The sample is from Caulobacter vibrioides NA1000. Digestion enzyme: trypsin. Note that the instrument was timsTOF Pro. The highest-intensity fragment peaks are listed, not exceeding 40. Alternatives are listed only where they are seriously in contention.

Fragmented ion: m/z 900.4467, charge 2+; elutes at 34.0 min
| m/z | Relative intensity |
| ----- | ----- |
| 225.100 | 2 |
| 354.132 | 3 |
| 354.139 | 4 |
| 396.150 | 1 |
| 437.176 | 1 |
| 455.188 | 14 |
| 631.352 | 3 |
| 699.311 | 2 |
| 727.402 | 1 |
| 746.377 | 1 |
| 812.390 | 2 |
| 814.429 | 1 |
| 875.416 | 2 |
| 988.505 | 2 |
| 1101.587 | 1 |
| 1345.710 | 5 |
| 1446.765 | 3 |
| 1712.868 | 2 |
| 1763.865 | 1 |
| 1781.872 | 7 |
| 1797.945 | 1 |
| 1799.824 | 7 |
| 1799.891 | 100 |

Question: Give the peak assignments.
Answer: y6 = 631.352 | y7 = 746.377 | y8 = 875.416 | y9 = 988.505 | y10 = 1101.587 | y12 = 1345.710 | y13 = 1446.765 | y15 = 1712.868 | b2 = 225.100 | b3 = 354.139 | b4 = 455.188 | b6 = 699.311 | b7 = 812.390 | b4-18 = 437.176 | precursor = 1799.891

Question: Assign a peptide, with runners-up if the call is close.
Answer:
#1 SHETPFLLEDGQTVAR [99%]

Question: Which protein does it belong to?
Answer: 2'-deoxycytidine 5'-triphosphate deaminase (CCNA_02320, A0A0H3C8S3), residues 290 to 305.

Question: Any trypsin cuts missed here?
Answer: There are none.

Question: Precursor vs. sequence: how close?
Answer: The error is -3.4 ppm, given a calculated m/z of 900.4498.

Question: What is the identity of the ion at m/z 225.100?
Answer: The peak at m/z 225.100 is b2: the first 2 residues (SH), charge 1+.